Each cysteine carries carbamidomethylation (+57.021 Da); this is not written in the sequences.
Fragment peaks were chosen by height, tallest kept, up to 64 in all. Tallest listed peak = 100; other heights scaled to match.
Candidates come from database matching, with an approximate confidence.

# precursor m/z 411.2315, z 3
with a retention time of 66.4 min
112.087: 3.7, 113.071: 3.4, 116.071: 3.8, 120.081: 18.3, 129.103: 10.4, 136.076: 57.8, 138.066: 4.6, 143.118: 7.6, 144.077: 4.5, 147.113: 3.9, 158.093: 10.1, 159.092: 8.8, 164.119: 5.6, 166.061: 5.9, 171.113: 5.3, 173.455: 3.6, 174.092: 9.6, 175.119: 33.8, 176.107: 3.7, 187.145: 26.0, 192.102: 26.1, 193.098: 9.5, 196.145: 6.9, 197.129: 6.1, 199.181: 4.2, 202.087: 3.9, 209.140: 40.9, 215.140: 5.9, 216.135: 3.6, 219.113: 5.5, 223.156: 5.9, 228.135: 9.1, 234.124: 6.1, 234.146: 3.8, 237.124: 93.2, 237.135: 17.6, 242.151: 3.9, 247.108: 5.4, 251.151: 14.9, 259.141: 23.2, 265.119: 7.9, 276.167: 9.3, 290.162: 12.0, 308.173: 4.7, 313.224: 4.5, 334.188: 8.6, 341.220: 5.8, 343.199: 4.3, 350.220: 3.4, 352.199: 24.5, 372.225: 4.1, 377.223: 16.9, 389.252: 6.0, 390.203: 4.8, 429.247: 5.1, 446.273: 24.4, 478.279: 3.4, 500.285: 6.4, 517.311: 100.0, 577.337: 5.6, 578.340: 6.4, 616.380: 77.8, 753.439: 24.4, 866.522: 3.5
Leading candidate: TYTLHVAGLTR (prob. 99%)
PTMs: none
Cleavages seen: 9 of 10
Source protein: Phosphoribosyl transferase domain protein (HMPREF0397_0144, D5RAA9)
Species: Fusobacterium nucleatum
Residues the ladder does not order: T1-Y2
What each peak is:
112.087: 3.7 = immonium R-NH3, 113.071: 3.4 = ?, 116.071: 3.8 = ?, 120.081: 18.3 = ?, 129.103: 10.4 = ?, 136.076: 57.8 = immonium Y, 138.066: 4.6 = ?, 143.118: 7.6 = internal VA-CO, 144.077: 4.5 = ?, 147.113: 3.9 = ?, 158.093: 10.1 = y1-NH3, 159.092: 8.8 = ?, 164.119: 5.6 = ?, 166.061: 5.9 = ?, 171.113: 5.3 = internal VA, 173.455: 3.6 = ?, 174.092: 9.6 = ?, 175.119: 33.8 = y1, 176.107: 3.7 = ?, 187.145: 26.0 = internal TL-CO, 192.102: 26.1 = ?, 193.098: 9.5 = ?, 196.145: 6.9 = ?, 197.129: 6.1 = internal TL-H2O, 199.181: 4.2 = ?, 202.087: 3.9 = ?, 209.140: 40.9 = internal HV-CO, 215.140: 5.9 = internal TL, 216.135: 3.6 = ?, 219.113: 5.5 = ?, 223.156: 5.9 = internal LH-CO, 228.135: 9.1 = internal VAG, 234.124: 6.1 = ?, 234.146: 3.8 = ?, 237.124: 93.2 = a2, 237.135: 17.6 = internal HV, 242.151: 3.9 = internal AGL, 247.108: 5.4 = b2-H2O, 251.151: 14.9 = internal LH, 259.141: 23.2 = y2-NH3, 265.119: 7.9 = b2, 276.167: 9.3 = y2, 290.162: 12.0 = ?, 308.173: 4.7 = internal HVA, 313.224: 4.5 = ?, 334.188: 8.6 = internal TLH-H2O, 341.220: 5.8 = internal VAGL, 343.199: 4.3 = internal AGLT, 350.220: 3.4 = internal LHV, 352.199: 24.5 = internal TLH, 372.225: 4.1 = y3-NH3, 377.223: 16.9 = y7²⁺, 389.252: 6.0 = y3, 390.203: 4.8 = ?, 429.247: 5.1 = y4-NH3, 446.273: 24.4 = y4, 478.279: 3.4 = ?, 500.285: 6.4 = y5-NH3, 517.311: 100.0 = y5, 577.337: 5.6 = ?, 578.340: 6.4 = ?, 616.380: 77.8 = y6, 753.439: 24.4 = y7, 866.522: 3.5 = y8

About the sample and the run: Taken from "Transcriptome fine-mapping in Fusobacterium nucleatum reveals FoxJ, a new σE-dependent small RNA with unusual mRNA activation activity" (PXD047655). The sample analysed here came from Fusobacterium nucleatum subsp. nucleatum ATCC 23726. Sample details: strain: ATCC 23726; material: cells; genome: NZ_CP028109.1. Digested with trypsin. How were the spectra acquired? On Orbitrap Fusion, using HCD.